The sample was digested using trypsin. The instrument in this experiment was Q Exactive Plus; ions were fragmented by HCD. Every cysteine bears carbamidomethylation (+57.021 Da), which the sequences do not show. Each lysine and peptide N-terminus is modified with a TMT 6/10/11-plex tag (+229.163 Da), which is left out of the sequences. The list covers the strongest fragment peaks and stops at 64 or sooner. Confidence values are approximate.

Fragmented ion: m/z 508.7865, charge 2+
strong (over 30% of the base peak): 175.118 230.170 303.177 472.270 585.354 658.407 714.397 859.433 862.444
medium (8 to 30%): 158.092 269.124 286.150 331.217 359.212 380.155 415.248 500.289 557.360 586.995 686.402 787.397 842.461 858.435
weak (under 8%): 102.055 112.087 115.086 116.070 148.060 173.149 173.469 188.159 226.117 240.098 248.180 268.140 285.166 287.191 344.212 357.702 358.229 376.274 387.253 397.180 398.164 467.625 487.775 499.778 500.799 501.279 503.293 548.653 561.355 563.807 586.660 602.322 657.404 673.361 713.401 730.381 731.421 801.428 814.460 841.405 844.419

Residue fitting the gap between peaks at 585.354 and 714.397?
Taking the difference yields 129.043, in agreement with glutamate (E), residue mass 129.043.

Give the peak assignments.
175.118 (y1), 303.177 (y2), 602.322 (y5), 673.361 (y6), 730.381 (y7), 287.191 (b1), 344.212 (b2), 415.248 (b3), 472.270 (b4), 585.354 (b5), 714.397 (b6), 842.461 (b7), 158.092 (y1-NH3), 285.166 (y2-H2O), 286.150 (y2-NH3), 387.253 (a3), 557.360 (a5), 686.402 (a6), 814.460 (a7), 499.778 (prec-H2O^2), 102.055 (imm E), 112.087 (imm R-NH3), 230.170 (cleaved tag)

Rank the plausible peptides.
{"GGAGLEQR": "99%"}